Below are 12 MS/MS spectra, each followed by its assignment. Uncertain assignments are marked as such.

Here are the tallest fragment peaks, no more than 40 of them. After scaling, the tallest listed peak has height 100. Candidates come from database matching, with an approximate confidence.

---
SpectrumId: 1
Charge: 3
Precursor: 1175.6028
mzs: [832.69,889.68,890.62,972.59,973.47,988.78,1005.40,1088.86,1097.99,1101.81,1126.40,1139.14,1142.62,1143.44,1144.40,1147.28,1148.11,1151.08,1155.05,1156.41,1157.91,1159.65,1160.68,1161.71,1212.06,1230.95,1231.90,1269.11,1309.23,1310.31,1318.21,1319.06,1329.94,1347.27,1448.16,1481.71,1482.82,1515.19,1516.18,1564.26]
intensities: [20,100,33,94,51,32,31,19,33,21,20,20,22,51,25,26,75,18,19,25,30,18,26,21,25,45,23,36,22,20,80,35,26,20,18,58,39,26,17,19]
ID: IEGVYPM(ox)RPTPPAIAGGEGVGQ(deam)VELVGSDVENLR with an M+1 precursor (favoured) / IEGVYPM(ox)RPTPPAIAGGEGVGQVELVGSDVENLR with an M+2 precursor (outside chance)
Fragment assignments under the best match:
889.68,y8+
1318.21,b26++
1481.71,y29++
1230.95,y11+
1269.11,b25++
890.62,y8+ iso1
988.78,y9+
1005.40,b20++
1160.68,b10+
1329.94,y12+
1231.90,y11+ iso1
1161.71,b10+ iso1
1101.81,y10+
832.69,y7+
1448.16,b29++

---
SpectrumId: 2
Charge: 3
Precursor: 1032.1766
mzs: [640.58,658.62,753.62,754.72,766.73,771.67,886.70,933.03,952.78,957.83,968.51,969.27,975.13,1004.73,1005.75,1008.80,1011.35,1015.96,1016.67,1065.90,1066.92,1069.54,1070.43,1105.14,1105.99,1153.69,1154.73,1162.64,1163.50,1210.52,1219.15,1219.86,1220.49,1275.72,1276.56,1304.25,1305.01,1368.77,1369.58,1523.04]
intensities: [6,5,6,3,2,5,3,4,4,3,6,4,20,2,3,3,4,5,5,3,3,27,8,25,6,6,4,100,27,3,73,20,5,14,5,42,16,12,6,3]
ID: ATWEGLIDASDADLIAEQ(deam)EIWAATHPAAK (favoured)
Fragment assignments:
1162.64,y22++
1219.15,y23++
1304.25,y25++
1069.54,y20++
1105.14,y21++
975.13,y27+++
1275.72,y24++
1368.77,y26++
1153.69,y22-H2O++
968.51,y18++
933.03,y17++

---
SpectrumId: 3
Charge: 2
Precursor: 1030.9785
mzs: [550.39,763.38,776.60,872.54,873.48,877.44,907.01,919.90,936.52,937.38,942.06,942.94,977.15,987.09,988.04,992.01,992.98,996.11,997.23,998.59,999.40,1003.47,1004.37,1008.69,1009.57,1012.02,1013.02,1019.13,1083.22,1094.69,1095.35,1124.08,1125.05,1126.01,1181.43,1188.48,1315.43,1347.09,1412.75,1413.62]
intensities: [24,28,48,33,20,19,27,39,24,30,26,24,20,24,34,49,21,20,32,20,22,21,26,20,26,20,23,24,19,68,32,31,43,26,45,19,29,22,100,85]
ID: unidentified

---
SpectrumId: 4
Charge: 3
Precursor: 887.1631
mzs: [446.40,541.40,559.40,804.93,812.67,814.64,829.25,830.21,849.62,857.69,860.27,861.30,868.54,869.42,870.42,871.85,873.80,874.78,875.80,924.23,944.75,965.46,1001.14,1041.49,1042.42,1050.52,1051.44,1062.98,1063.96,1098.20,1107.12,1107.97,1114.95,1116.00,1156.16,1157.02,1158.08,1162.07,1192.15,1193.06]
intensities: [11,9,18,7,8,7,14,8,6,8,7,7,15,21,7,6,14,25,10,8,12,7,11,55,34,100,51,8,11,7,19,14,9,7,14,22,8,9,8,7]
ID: SINMIPGVVESGLFVGIANTVLVATR with an M+2 precursor (favoured) / SINMIPGVVESGLFVGIAN(deam)TVLVATR with an M+1 precursor (outside chance)
Fragment assignments under the best match:
1050.52,y21++ or b21++
1041.49,b21-H2O++ or y21-H2O++
559.40,b5+ or y5+
873.80,y8+
1156.16,b23++
944.75,y9+
446.40,y4+ or b4+
1114.95,y11+
541.40,b5-H2O+ or y5-H2O+
1192.15,b24++
857.69,b17++
812.67,b8+
1116.00,y11+ iso1

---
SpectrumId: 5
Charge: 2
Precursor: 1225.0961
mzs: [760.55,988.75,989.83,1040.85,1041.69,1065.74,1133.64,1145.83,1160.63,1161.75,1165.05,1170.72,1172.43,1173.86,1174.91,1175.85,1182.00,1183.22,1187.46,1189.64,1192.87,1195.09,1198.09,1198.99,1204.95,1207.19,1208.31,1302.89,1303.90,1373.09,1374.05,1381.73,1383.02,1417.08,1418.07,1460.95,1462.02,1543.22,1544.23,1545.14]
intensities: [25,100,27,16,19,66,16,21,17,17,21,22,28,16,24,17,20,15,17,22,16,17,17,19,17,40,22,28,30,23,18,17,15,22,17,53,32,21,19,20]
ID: GQEKEEETTELADPEIIDFVR with an M+1 precursor (uncertain)
Fragment assignments:
988.75,y8+
1460.95,b13+
1462.02,b13+ iso1
989.83,y8+ iso1
1174.91,y10+
1417.08,y12+
1175.85,y10+ iso1
1418.07,y12+ iso1

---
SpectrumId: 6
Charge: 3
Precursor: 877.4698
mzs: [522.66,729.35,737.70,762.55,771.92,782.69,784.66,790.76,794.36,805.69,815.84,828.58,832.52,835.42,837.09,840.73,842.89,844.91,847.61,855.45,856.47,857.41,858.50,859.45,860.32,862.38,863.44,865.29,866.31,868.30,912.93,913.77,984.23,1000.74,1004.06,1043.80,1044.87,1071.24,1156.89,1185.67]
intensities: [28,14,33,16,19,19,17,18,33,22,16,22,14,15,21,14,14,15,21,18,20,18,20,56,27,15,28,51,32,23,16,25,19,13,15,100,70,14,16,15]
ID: unknown

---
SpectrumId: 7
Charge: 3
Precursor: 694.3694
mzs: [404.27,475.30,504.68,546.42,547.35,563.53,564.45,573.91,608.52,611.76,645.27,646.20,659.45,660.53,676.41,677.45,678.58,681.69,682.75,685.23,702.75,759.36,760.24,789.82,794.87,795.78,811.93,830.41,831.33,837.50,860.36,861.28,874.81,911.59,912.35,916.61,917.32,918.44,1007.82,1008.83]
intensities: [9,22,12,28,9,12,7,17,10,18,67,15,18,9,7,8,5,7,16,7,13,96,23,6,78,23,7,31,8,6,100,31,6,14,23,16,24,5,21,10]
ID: EEYAAIDPALPHWLSVLR with an M+1 precursor (probable)
Fragment assignments:
759.36,y13++
794.87,y14++ or b14-H2O++
645.27,y11++ or b12-H2O++
830.41,y15++
475.30,b4-H2O+
1007.82,y8+
659.45,b6-H2O+
911.59,y16++
702.75,y12++
1008.83,y8+ iso1
660.53,b6-H2O+ iso1
404.27,b3-H2O+
677.45,b6+

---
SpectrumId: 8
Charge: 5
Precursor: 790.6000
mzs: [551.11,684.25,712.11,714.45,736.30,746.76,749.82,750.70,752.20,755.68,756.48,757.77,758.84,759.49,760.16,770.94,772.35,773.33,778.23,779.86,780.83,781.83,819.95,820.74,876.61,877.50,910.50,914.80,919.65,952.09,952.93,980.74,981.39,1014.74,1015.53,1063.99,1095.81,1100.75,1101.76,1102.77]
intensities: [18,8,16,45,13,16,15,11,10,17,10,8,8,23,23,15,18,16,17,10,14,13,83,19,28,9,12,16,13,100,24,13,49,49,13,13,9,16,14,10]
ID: unidentified

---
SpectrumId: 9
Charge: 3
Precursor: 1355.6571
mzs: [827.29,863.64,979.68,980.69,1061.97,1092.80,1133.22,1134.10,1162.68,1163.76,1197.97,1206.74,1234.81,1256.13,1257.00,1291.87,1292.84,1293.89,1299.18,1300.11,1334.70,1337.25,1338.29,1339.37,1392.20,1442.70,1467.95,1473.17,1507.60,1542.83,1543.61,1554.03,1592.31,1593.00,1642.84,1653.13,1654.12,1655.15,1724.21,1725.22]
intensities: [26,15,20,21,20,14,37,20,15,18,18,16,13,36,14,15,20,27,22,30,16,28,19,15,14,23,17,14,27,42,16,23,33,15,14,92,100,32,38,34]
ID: GAM(ox)EYTIVVAETANSPATLQ(deam)YLAPYTGAALAEYFMYR with an M+1 precursor (uncertain) / GAM(ox)EYTIVVAETANSPATLQYLAPYTGAALAEYFMYR with an M+2 precursor (outside chance) / GAM(ox)EYTIVVAETAN(deam)SPATLQYLAPYTGAALAEYFMYR with an M+1 precursor (outside chance)
Fragment assignments under the best match:
1654.12,y14+ iso1
1653.13,y14+
1542.83,y28++
1724.21,y15+
1592.31,y29++
1300.11,y23++
1507.60,y27++
827.29,y14++
1554.03,b15+
980.69,b9+
979.68,y7+
1163.76,y9+
1197.97,b23-H2O++
1206.74,b23++
863.64,b8-H2O+
1291.87,y11+
1092.80,y8+
1234.81,y10+

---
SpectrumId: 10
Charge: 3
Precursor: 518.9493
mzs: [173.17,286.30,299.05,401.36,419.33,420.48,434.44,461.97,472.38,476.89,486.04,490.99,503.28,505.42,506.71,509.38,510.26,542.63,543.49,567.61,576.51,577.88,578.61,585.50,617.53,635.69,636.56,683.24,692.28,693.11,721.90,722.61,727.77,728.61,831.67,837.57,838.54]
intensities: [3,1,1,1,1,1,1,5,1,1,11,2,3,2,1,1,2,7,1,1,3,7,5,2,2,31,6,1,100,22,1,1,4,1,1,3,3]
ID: TALDAIGPYEVLHR (probable)
Fragment assignments:
692.28,y12++
635.69,y11++
486.04,y8++
542.63,y9++
577.88,y10++
461.97,y12+++
727.77,y13++
173.17,b2+

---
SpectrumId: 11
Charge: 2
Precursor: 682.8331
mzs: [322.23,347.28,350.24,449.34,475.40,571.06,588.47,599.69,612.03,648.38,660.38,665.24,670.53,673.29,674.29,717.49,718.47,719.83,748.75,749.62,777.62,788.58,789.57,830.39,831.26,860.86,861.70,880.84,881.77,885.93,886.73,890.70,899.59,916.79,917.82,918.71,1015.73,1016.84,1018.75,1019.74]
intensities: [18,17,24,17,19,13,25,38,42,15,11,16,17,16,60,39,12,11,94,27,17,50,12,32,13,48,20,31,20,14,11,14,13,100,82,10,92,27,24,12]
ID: WYVQAELQN(deam)GR (probable)
Fragment assignments:
916.79,y8+
1015.73,y9+
674.29,parent-H2O++
788.58,y7+
717.49,y6+
1016.84,y9+ iso1
588.47,y5+
1018.75,b8+
350.24,b2+
475.40,y4+
322.23,a2+
449.34,b3+
347.28,y3+
777.62,b6+
648.38,b5+
890.70,b7+
899.59,y8-NH3+
1019.74,b8+ iso1
789.57,y7+ iso1
718.47,y6+ iso1

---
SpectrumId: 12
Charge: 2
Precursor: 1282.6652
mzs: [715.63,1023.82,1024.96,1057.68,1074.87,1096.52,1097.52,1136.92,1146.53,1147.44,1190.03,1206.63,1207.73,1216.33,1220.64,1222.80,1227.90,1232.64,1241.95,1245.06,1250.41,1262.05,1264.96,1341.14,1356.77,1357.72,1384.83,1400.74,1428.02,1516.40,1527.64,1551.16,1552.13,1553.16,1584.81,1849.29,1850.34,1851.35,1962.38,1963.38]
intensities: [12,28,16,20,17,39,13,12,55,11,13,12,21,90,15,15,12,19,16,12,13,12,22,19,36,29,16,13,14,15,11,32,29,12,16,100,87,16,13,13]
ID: NASPTMLPSNPLGFITTGLFSAQAK with an M+1 precursor (probable)
Fragment assignments:
1849.29,y18+
1216.33,y24-H2O++
1850.34,y18+ iso1
1146.53,y22++
1551.16,y15+
1552.13,y15+ iso1
1023.82,y10+
1341.14,y13+
1024.96,y10+ iso1
1428.02,b14+
1962.38,y19+
1190.03,y23++
1963.38,y19+ iso1
1136.92,y11+
715.63,b7+

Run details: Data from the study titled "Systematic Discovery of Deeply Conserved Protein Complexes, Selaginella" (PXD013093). Sample from Selaginella moellendorffii. The peptides result from digestion with trypsin. Analysis was carried out on Orbitrap Fusion Lumos. Fragment tolerance: 0.5 m/z.